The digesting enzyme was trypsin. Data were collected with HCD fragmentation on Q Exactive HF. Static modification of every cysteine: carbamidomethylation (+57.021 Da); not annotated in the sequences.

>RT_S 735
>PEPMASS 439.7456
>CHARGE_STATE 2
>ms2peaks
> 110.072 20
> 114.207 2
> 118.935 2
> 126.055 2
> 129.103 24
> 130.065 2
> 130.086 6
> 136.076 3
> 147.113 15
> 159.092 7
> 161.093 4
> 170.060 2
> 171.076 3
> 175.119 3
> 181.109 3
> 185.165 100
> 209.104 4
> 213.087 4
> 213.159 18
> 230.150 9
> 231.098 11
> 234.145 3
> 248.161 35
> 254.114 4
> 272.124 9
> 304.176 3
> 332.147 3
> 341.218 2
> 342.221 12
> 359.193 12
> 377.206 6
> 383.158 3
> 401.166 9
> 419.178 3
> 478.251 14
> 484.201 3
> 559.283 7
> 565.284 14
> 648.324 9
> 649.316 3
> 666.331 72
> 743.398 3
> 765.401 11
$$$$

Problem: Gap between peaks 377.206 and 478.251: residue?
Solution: Measured gap 101.045 versus residue mass 101.048: a match to threonine (T).

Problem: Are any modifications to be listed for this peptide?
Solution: Modifications to report: none.

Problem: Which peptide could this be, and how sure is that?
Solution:
  LVTSTETK, secure, 99%

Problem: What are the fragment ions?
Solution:
185.165 → a2
666.331 → y6
248.161 → y2
129.103 → y1-H2O
213.159 → b2
147.113 → y1
478.251 → y4
565.284 → y5
359.193 → y3-H2O
231.098 → int TE
765.401 → y7
648.324 → y6-H2O
230.150 → y2-H2O
130.086 → y1-NH3
377.206 → y3
213.087 → int TE-H2O
419.178 → int TSTE
332.147 → int TET